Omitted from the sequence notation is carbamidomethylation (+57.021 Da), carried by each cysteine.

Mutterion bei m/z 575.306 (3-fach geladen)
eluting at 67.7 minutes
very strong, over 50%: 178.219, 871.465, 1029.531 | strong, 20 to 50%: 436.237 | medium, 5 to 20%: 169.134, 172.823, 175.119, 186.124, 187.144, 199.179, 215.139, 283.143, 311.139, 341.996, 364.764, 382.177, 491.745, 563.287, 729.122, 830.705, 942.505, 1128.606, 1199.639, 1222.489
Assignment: LTFYAVSAPEK(+114.04)LDR
Confidence: 99%
Formula: C78H122N20O24; Calculated mass: 1722.8941 Da; Explained intensity: 58%; Cleavages seen: 7 of 13; Protein's organism: Homo sapiens; Residues whose order the peaks leave open: L1-T2, F3-Y4, P9-D13
Ions assigned:
mz,ion
175.119,y1
187.144,a2
215.139,b2
283.143,internal FY-CO
311.139,internal FY
382.177,internal FYA
436.237,y6^2
871.465,y6
942.505,y7
1029.531,y8
1128.606,y9
1199.639,y10

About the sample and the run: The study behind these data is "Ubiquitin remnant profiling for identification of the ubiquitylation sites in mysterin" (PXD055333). Derived from Homo sapiens. Sample details: strain: HEK293T; material: cells; genotype: mysterin RING finger and RZ finger mutant (H4014N/H4509A) overexpression; extract: K-ε-GG ubiquitin remnant peptide enrichment. Digestion enzyme: trypsin. Acquired on Orbitrap Fusion Lumos with HCD.